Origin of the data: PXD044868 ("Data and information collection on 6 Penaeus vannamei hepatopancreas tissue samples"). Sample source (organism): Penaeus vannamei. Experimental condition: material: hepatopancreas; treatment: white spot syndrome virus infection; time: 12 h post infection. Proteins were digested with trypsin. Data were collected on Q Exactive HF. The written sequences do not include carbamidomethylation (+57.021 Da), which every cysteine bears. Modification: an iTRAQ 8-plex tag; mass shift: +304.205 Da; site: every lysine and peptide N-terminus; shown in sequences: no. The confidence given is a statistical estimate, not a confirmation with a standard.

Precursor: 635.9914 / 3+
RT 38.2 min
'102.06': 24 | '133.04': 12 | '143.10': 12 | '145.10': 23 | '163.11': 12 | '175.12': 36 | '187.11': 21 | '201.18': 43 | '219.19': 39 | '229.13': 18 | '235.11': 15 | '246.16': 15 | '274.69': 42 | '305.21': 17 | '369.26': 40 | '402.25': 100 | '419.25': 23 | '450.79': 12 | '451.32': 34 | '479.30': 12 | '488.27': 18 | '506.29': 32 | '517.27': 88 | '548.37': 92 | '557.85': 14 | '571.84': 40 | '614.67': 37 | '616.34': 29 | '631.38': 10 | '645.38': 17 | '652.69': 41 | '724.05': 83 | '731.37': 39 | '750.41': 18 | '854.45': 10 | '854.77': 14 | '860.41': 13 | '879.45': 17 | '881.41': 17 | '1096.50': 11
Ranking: {"NSPFECGFDPK": "99%"}
Molecular formula: C71[13C]14H128N20[15N]2O25S | Theoretical neutral mass: 1904.9552 Da | Mass error: -1.5 ppm | Intensity explained: 29% | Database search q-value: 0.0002 | Source protein: NADH-ubiquinone oxidoreductase chain 3 (ND3, A7IYN5) | Residues: 36-46 | Residues whose order the peaks leave open: P3-F4, C6-G7, F8-D9
Marked peaks: 548.37 y2, 274.69 y2++, 451.32 y1, 506.29 b2, 102.06 Imm-E, 419.25 b1, 488.27 b2-H2O, 750.41 b4, 305.21 intact tag, 879.45 b5, 133.04 Imm-C(cam), 1096.50 b7